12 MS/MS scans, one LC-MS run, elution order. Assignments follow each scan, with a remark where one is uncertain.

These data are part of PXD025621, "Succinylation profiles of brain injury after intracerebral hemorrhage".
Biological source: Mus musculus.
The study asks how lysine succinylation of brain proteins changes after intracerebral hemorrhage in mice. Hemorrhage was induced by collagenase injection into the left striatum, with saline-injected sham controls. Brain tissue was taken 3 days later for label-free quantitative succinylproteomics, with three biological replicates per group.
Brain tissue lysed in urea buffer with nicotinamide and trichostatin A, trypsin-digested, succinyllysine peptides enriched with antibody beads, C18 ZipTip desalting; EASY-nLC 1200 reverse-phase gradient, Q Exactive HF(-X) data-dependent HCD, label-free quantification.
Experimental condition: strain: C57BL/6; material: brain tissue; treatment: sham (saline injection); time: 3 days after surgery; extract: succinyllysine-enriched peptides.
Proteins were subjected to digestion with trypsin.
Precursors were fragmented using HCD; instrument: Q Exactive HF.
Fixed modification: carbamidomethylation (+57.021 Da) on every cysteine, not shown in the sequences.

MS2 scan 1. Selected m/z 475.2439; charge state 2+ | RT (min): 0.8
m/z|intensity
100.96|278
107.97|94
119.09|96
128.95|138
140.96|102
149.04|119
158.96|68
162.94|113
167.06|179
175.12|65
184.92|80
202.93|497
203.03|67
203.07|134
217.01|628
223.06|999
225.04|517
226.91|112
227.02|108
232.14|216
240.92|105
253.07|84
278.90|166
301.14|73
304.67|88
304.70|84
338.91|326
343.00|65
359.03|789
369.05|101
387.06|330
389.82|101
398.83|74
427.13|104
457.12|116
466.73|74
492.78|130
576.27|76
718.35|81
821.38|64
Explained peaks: no ion series assigned
Top candidate: unidentified
Precursor neutral mass: 948.473 Da

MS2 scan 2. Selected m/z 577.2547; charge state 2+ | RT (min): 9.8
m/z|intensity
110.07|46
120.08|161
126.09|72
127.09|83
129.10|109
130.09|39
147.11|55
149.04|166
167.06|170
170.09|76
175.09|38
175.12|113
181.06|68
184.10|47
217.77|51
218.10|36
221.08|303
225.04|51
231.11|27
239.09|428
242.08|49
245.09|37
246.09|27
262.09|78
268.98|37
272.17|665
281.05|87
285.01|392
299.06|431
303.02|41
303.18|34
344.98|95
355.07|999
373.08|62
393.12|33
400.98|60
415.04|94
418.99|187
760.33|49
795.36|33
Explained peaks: no ion series assigned
Top candidate: unassigned
Precursor neutral mass: 1152.495 Da

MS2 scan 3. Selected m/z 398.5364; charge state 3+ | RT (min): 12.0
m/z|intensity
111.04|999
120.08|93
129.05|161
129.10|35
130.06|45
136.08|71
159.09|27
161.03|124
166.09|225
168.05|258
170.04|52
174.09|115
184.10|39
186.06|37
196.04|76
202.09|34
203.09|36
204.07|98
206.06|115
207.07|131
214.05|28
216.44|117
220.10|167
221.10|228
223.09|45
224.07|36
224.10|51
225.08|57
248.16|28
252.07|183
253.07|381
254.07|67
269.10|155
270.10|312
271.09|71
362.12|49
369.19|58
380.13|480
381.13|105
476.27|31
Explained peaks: no ion series assigned
Top candidate: unidentified
Precursor neutral mass: 1192.587 Da

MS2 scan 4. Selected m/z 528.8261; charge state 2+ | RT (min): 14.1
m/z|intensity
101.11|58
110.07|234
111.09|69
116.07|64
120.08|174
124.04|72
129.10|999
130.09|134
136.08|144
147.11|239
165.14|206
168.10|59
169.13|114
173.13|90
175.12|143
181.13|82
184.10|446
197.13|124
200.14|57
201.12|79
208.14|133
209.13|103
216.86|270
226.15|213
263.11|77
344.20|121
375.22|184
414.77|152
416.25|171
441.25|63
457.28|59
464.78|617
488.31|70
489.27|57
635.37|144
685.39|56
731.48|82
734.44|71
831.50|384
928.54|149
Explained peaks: {"147.11": "y1", "375.22": "y2", "488.31": "y3", "635.37": "y4", "734.44": "y5", "831.50": "y6", "416.25": "y6^2+", "928.54": "y7", "464.78": "y7^2+", "226.15": "b2", "129.10": "y1-18", "130.09": "y1-17", "208.14": "b2-18", "209.13": "b2-17", "101.11": "a1", "169.13": "internal PV-28", "197.13": "internal PV", "344.20": "internal PVF", "441.25": "internal PPVF", "457.28": "internal PVFL", "489.27": "internal FLK[+100.0160]", "685.39": "internal PVFLK[+100.0160]", "120.08": "F immonium"}
Top candidate: KPPVFLK[+100.0160]K (prob. 99%)
Precursor mass error: -0.3 ppm | Precursor neutral mass: 1055.638 Da

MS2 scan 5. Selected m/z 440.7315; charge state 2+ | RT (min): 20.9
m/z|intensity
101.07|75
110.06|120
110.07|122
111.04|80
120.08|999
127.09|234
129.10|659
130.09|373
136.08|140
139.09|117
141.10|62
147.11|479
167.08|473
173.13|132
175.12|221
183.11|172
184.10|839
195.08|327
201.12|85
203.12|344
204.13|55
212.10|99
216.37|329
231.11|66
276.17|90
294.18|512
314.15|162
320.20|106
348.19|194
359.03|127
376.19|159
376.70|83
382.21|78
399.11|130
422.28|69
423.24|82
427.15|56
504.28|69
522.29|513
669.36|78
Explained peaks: no ion series assigned
Top candidate: no reliable match
Precursor neutral mass: 879.448 Da

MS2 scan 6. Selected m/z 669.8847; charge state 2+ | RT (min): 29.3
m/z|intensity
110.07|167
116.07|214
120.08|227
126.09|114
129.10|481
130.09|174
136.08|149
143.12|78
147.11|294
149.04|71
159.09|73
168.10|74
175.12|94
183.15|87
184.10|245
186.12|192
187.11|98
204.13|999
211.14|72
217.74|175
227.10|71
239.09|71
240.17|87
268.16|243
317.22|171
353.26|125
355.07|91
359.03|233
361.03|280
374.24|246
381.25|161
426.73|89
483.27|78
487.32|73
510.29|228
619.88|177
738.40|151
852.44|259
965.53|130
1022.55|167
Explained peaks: {"147.11": "y1", "204.13": "y2", "317.22": "y3", "374.24": "y4", "487.32": "y5", "852.44": "b6", "426.73": "b6^2+", "965.53": "b7", "483.27": "b7^2+", "1022.55": "b8", "129.10": "y1-18", "130.09": "y1-17", "186.12": "y2-18", "187.11": "y2-17", "120.08": "F immonium", "136.08": "Y immonium"}
Top candidate: YK[+100.0160]IVTFLGLGK (prob. 25%); alternatively GLPAGDVLELVQK (prob. 5%)
Another sequence also explains some of the peaks.
Precursor neutral mass: 1337.755 Da

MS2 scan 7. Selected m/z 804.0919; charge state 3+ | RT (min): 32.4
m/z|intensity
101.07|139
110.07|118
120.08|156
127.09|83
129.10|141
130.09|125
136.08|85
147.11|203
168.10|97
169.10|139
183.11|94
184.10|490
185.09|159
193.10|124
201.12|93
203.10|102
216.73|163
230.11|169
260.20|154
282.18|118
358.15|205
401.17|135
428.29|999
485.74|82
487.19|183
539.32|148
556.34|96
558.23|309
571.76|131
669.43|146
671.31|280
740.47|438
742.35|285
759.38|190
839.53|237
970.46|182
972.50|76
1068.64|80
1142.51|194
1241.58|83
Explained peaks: no ion series assigned
Top candidate: unknown
Precursor neutral mass: 2409.254 Da

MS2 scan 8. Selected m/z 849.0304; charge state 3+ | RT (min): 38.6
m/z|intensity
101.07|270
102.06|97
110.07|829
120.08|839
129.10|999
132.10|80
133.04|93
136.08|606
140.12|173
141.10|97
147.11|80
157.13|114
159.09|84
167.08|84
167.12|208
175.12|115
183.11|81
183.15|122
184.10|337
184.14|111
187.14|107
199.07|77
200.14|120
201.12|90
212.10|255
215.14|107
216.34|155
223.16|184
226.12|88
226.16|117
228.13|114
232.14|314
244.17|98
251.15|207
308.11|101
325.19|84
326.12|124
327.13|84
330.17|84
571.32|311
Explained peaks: no ion series assigned
Top candidate: unassigned
Precursor neutral mass: 2544.069 Da

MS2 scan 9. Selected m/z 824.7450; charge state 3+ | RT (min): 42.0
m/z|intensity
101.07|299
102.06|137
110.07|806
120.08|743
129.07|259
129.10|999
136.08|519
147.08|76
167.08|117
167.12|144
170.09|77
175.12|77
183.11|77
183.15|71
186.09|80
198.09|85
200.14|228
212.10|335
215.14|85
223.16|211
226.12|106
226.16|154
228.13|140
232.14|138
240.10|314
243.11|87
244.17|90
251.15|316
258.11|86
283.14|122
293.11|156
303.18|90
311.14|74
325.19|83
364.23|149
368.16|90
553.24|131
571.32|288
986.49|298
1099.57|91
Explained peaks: {"175.12": "y1", "303.18": "y2", "986.49": "y8", "1099.57": "y9", "258.11": "b2", "240.10": "b2-18", "368.16": "b3-18", "553.24": "b5-18", "102.06": "a1", "186.09": "internal NA", "200.14": "internal NL-28", "212.10": "internal PN", "215.14": "internal LT", "223.16": "internal LH-28", "228.13": "internal NL", "243.11": "internal QN", "251.15": "internal LH", "283.14": "internal FY-28", "293.11": "internal YE", "311.14": "internal FY", "325.19": "internal LPN", "364.23": "internal ILH", "101.07": "Q immonium", "110.07": "H immonium", "120.08": "F immonium", "136.08": "Y immonium"}
Top candidate: EQQNAFYEILHLPNLTEEQR (prob. 90%)
Precursor mass error: +2.0 ppm | Precursor neutral mass: 2471.213 Da

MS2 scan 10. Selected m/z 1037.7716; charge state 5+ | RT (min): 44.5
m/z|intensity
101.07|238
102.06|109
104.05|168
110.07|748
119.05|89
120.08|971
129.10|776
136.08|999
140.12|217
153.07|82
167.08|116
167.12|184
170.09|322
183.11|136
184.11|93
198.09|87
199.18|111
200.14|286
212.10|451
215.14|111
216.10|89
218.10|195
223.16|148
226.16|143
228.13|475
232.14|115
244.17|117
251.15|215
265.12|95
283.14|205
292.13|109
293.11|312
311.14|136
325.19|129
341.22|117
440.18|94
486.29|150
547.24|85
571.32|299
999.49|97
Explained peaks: no ion series assigned
Top candidate: no confident match
Precursor neutral mass: 5183.822 Da

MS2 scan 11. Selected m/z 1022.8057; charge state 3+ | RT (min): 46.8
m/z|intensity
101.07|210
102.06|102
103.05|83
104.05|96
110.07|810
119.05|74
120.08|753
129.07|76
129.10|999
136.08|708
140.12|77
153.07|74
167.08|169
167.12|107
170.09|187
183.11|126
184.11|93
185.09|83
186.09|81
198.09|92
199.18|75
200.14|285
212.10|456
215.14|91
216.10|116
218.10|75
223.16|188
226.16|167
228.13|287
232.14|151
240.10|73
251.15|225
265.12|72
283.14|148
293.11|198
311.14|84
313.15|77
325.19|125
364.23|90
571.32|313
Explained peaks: no ion series assigned
Top candidate: unknown
Precursor neutral mass: 3065.395 Da

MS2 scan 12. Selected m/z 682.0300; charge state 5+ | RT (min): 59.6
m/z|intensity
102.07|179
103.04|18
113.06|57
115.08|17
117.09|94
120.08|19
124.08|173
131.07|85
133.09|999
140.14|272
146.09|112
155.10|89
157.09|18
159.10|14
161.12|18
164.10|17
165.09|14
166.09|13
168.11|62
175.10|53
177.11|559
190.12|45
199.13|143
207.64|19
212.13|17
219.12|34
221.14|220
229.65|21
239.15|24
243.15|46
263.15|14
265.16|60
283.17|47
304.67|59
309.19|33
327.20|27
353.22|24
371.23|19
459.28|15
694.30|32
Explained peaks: no ion series assigned
Top candidate: none found
Precursor neutral mass: 3405.114 Da